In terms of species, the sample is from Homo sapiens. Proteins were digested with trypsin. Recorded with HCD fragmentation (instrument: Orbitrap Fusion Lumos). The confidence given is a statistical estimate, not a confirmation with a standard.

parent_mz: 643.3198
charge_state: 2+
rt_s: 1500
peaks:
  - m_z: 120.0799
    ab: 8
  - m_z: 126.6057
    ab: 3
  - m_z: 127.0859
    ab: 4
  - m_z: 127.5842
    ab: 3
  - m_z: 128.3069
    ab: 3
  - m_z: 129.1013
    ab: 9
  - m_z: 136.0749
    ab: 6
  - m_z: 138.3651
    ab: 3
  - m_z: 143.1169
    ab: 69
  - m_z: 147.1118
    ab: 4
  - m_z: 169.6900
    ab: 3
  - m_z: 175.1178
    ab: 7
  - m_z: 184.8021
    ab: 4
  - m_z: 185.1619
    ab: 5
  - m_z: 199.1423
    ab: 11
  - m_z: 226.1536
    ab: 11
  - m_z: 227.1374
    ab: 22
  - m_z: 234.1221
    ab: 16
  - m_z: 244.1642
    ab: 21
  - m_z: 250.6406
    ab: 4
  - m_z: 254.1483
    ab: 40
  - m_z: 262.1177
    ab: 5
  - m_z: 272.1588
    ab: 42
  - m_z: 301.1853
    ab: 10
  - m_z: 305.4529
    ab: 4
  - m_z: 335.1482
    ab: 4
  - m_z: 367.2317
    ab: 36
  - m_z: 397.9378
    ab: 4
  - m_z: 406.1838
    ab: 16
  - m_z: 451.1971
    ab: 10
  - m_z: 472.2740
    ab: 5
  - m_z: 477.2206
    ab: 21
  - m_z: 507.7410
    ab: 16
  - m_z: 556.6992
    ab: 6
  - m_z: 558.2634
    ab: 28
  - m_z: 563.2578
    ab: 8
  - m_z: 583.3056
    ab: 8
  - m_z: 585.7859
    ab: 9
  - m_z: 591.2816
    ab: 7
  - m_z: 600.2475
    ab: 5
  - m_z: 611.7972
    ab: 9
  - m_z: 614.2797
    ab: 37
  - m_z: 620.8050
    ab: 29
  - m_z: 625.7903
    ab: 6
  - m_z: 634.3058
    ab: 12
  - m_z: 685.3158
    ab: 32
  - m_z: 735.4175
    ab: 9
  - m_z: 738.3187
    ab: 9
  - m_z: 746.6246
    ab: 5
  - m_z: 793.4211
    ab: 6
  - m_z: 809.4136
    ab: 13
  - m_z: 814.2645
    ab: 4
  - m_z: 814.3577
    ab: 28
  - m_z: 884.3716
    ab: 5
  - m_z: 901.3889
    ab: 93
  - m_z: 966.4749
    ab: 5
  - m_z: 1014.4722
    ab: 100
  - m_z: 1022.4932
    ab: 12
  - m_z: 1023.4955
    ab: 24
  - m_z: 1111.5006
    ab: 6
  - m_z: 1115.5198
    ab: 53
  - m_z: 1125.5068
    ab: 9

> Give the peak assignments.
143.1169 = a(1), 175.1178 = y(1), 244.1642 = a(2), 254.1483 = b(2)-H2O, 272.1588 = b(2), 335.1482 = y(2), 367.2317 = b(3)-H2O, 406.1838 = y(3), 451.1971 = y(8)^2+, 472.2740 = b(4), 477.2206 = y(4), 507.7410 = y(9)^2+, 558.2634 = y(10)^2+, 583.3056 = b(5)-H2O, 614.2797 = y(5), 634.3058 = precursor-H2O^2+, 685.3158 = y(6), 809.4136 = b(7), 814.3577 = y(7), 901.3889 = y(8), 1014.4722 = y(9), 1115.5198 = y(10)

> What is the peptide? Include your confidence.
1. [Carbamidomethyl]-LTLSEAHAAC[Carbamidomethyl]R (prob. 0.85)

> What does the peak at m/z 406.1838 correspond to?
m/z 406.1838 corresponds to y(3), i.e. the last 3 residues (ACR), charge 1+.